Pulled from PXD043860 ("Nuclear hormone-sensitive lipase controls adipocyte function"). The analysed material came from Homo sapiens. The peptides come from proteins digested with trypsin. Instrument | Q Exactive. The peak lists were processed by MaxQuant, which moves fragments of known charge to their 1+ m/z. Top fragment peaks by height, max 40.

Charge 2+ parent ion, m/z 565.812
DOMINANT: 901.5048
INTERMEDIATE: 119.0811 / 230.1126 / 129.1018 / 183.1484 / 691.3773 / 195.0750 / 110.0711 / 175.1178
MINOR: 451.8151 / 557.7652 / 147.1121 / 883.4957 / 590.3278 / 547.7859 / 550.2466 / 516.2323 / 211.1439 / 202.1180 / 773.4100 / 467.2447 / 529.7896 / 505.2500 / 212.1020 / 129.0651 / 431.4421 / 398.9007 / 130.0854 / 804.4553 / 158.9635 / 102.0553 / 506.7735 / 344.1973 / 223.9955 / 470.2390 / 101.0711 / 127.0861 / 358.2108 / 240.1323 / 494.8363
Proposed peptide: TQPITSAERK
Estimated probability: 99%
Chemical formula: C47H83N15O17
Calculated mass: 1129.6091 Da
Matched intensity: 70%
Source protein: Supervillin (SVIL, O95425)
Protein positions: 657-666
Observed mass: 1129.609 Da
Stretches of unproven order: T1-Q2, S6-R9
Explained peaks: 101.0711 (imm(Q)), 102.0553 (imm(E)), 129.1018 (y(1)-H2O), 130.0854 (y(1)-NH3), 147.1121 (y(1)), 183.1484 (int PI-CO), 202.1180 (a(2)), 211.1439 (int PI), 212.1020 (b(2)-H2O), 230.1126 (b(2)), 506.7735 (y(9)-NH3++), 590.3278 (y(5)), 691.3773 (y(6)), 804.4553 (y(7)), 883.4957 (y(8)-H2O), 901.5048 (y(8))